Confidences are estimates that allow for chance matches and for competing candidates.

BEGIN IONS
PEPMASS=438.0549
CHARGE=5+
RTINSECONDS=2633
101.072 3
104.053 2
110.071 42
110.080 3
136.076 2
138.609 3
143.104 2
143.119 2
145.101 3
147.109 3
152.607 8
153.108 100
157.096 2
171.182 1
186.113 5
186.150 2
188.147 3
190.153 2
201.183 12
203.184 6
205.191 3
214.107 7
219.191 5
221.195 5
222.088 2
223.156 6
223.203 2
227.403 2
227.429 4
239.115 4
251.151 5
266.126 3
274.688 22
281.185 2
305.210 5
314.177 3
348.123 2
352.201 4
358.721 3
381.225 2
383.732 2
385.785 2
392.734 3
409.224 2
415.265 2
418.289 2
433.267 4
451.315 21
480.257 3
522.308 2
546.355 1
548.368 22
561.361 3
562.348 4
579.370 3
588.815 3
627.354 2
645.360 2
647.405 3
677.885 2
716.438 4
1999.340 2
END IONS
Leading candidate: [iTRAQ8plex]-AGLTHLITMDLHQK[iTRAQ8plex] [fair]; else [iTRAQ8plex]-AGLTHIITMDLHQK[iTRAQ8plex] [speculative]
Leucine and isoleucine cannot be told apart here.
What each peak is (top candidate): {"imm Q": 101.072, "imm M": 104.053, "imm H": 110.071, "intact tag": 305.210, "internal TMD": 348.123, "y3++": 358.721, "b5-H2O++": 383.732, "b5++": 392.734, "y4++": 415.265, "b2": 433.267, "y1": 451.315, "b3": 546.355, "y2-H2O": 561.361, "y2-NH3": 562.348, "y2": 579.370, "y7++": 588.815, "y8++": 645.360, "b4": 647.405, "y3": 716.438}

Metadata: Derived from Capra hircus. Sample details: strain: Anhui white goat; material: ovary; itraq mix: prepubertal and pubertal ovaries. Proteins were subjected to digestion with trypsin. Mass spectrometer used: Q Exactive HF.